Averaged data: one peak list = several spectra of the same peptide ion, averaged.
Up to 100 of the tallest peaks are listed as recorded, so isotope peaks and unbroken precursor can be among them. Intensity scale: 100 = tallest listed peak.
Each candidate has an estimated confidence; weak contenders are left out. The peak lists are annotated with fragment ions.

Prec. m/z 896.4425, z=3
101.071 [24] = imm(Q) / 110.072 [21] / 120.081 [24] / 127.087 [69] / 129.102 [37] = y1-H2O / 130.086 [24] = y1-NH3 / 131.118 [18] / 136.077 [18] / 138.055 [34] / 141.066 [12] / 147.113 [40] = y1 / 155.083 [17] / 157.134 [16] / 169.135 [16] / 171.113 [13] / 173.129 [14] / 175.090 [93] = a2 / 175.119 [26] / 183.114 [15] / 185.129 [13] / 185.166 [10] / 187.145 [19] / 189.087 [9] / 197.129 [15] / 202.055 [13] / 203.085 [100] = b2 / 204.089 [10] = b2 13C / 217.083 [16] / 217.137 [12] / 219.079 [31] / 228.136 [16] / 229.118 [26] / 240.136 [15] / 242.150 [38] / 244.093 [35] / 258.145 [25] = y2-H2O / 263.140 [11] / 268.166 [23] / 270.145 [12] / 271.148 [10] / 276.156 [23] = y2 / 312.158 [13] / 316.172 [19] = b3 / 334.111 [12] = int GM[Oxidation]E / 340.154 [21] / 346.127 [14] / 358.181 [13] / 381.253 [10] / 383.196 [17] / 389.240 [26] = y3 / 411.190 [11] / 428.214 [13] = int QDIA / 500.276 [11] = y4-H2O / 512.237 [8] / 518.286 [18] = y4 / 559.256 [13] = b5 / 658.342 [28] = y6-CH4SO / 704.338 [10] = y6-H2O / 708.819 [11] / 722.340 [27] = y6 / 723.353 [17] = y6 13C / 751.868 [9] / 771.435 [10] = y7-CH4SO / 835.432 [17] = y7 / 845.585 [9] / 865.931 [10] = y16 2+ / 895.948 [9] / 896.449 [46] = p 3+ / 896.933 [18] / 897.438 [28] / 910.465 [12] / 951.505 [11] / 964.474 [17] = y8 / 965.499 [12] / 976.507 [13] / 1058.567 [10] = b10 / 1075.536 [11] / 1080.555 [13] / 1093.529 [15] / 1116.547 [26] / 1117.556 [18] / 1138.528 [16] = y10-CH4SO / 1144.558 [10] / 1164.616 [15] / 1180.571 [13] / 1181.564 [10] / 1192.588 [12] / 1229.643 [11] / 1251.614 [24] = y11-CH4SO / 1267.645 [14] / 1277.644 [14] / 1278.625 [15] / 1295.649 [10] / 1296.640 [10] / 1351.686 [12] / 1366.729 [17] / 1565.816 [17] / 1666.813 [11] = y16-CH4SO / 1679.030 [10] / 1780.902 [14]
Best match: AMLQDIATLTGGTVISEEIGM[Oxidation]ELEK + a sodium ion in place of a proton (+21.982 Da) (site open) (very high)
Protein match: Chaperonin GroEL (groEL, P0A6F5)
Location: 287-311
Taxon: Escherichia coli

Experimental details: Species sampled: Escherichia coli. MS/MS fragmentation: HCD.